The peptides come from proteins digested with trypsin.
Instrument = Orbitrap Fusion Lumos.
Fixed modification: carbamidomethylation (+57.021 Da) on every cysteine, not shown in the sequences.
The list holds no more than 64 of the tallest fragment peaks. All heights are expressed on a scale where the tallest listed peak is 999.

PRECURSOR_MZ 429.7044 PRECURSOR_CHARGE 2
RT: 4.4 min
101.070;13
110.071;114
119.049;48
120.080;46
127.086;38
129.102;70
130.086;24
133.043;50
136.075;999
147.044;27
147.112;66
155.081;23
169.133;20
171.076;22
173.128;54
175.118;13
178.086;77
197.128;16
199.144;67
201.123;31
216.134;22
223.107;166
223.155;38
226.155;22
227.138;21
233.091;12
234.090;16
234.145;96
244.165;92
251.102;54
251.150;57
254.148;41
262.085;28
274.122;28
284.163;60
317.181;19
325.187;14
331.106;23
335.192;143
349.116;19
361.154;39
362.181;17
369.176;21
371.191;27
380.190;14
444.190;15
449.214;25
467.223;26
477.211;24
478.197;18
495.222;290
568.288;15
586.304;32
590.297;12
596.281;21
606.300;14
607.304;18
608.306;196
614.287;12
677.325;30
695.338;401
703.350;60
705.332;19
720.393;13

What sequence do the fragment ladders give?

The 2+ precursor ion, m/z 429.7044, has neutral mass 857.394 Da.

y fragments, read from the C-terminus, starting with one water and one proton (19.018):
y1 147.112: +128.094 = K
y2 234.145: +87.033 = S
y3 335.192: +101.047 = T
y4 495.222: +160.030 = C(+57.02)
y5 608.306: +113.084 = L/I
y6 695.338: +87.032 = S
Whole peptide (MH+) minus the last y ion: 163.06 = Y

Match = YSICTSK, mass (calc.) = 857.395 Da. Caveat: nothing in these steps tells L from I.

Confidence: 99%
Ions assigned:
147.112,y1
234.145,y2
335.192,y3
495.222,y4
608.306,y5
695.338,y6
251.102,b2
129.102,y1-18
130.086,y1-17
216.134,y2-18
317.181,y3-18
477.211,y4-18
478.197,y4-17
590.297,y5-18
677.325,y6-18
233.091,b2-18
223.107,a2
173.128,internal SI-28
201.123,internal SI
234.090,internal CT-28
262.085,internal CT
274.122,internal IC
331.106,internal CTS-18
349.116,internal CTS
361.154,internal SIC
133.043,imm(C(cam))
136.075,imm(Y)